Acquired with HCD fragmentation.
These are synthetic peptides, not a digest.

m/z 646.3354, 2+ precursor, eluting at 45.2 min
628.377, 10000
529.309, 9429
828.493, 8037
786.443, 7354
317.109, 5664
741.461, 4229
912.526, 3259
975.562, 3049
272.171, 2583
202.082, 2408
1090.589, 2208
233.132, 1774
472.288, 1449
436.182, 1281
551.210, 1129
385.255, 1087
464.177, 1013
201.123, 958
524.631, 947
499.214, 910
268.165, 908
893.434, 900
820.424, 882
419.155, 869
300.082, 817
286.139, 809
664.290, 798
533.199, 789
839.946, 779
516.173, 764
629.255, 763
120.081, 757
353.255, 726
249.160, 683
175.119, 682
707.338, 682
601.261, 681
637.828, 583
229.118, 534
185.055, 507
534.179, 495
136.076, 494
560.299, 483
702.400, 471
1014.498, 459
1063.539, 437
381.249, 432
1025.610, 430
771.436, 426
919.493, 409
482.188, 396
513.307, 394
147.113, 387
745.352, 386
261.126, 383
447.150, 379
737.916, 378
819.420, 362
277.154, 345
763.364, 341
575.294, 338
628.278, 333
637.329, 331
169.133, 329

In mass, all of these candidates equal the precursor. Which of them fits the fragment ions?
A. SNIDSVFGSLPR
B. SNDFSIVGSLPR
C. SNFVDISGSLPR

Candidate B: SNDFSIVGSLPR. Tally of matched b and y ions: 8 for A, 16 for B and 8 for C.

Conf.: almost certain, 99%
Assigned peaks:
ion	m/z
imm. F	120.081
y1	175.119
b2-NH3	185.055
int(SI)	201.123
b2	202.082
y2	272.171
b3-NH3	300.082
b3	317.109
y3	385.255
a4	436.182
b4-NH3	447.150
b4	464.177
y4	472.288
y5	529.309
b5-H2O	533.199
b5-NH3	534.179
b5	551.210
y6	628.377
prec-H2O^2	637.329
prec-NH3^2	637.828
b6	664.290
y7	741.461
b7-H2O	745.352
b7	763.364
y8	828.493
y9	975.562
y10	1090.589
Likely interfering peptide: GPILPLQANLTR (2+), giving b3 268.165, b4 381.249, y8 912.526, y9 1025.610